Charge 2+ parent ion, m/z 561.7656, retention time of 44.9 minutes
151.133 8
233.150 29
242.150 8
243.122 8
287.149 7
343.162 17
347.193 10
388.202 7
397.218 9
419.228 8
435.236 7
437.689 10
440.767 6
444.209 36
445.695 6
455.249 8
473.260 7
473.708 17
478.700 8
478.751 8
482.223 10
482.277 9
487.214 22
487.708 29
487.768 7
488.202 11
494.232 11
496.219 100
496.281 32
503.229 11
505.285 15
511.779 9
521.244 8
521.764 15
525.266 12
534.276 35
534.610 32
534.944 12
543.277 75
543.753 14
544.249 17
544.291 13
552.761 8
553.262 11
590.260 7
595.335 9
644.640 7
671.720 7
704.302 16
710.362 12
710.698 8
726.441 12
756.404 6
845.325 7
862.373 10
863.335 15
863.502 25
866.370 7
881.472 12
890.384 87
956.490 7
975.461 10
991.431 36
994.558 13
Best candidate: KQMDSNWTL
Estimated confidence: very strong
Modified residues: none; Chemical formula: C48H75N13O16S; Bond coverage: 7 of 8; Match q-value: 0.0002; Protein: Xaa-Pro aminopeptidase 1 (XPNPEP1, Q9NQW7); Neutral mass: 1121.517 Da
Fragment annotation:
233.150 y2
419.228 y3
866.370 y7
388.202 b3
503.229 b4
590.260 b5
704.302 b6
890.384 b7
445.695 b7^2+
991.431 b8
496.219 b8^2+
487.214 b8-H2O^2+
487.708 b8-NH3^2+
552.761 parent-H2O^2+
553.262 parent-H2O^2+ 13C

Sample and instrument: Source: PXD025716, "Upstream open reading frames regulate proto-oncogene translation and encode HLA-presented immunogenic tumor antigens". Sample source (organism): Homo sapiens. HLA class I immunoaffinity purification with pan-HLA antibody W6/32 from CD34-enriched progenitor cells; peptides separated on 25 cm PepMap nano-LC column, 90 min gradient, Orbitrap Fusion Lumos, data-dependent top-speed CID, m/z 400–650. Sample conditions: material: CD34-enriched hematopoietic progenitor cells from mobilized blood; clinical group: benign (no hematological malignancy); extract: HLA class I peptides (W6/32 immunoaffinity); method: nano-LC-MS/MS, Orbitrap Fusion Lumos, CID, positive. A protease was not used on the sample before the peptides were measured. The fragments were produced by CID.